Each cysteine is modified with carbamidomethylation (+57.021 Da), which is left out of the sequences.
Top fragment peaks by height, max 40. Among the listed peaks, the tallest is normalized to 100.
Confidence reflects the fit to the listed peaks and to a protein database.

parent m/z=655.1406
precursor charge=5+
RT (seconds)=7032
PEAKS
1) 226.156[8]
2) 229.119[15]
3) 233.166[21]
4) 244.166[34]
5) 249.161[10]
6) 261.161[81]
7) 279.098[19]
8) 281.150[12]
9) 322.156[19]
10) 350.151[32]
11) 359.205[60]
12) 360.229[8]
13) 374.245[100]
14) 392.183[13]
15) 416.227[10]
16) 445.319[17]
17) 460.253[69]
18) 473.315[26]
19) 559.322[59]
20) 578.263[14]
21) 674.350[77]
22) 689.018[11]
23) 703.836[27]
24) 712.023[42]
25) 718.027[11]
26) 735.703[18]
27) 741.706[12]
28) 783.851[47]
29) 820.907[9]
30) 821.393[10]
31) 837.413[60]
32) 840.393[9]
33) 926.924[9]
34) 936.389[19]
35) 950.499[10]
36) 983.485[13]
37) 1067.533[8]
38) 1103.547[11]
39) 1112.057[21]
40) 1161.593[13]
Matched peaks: 359.205 y3 +PSR; 460.253 y4 +T; 559.322 y5 +V; 674.350 y6 +D; 837.413 y7 +Y; 950.499 y8 +I; 229.119 b2 +ID; 820.907 b14++; 983.485 b17++ +PLD; 689.018 b18+++ +V; 718.027 b19+++ +S; 1112.057 b20++ +A; 741.706 b20+++; 1161.593 b21++ +V; 1067.533 b19-H2O++; 1103.547 b20-NH3++; 279.098 internal YD; 392.183 internal IYD
Possible sequences:
1. IDIKFDDGDKIQHDPLDVSAVIYDVTPSR, probability 90%
Formula: C145H227N37O49
Theoretical neutral mass: 3270.6408 Da
Matched intensity: 46%
Measured neutral mass: 3270.667 Da
Residues the ladder does not order: I1-D2, I3-D14, P15-D17, P27-R29

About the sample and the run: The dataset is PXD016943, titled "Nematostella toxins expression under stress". The sample originates from Nematostella vectensis. The sample: material: whole polyps (3 females pooled); strain: North Carolina population; treatment: control (20 °C, normal conditions). The peptides come from proteins digested with trypsin. Instrument: Q Exactive; fragmentation: HCD.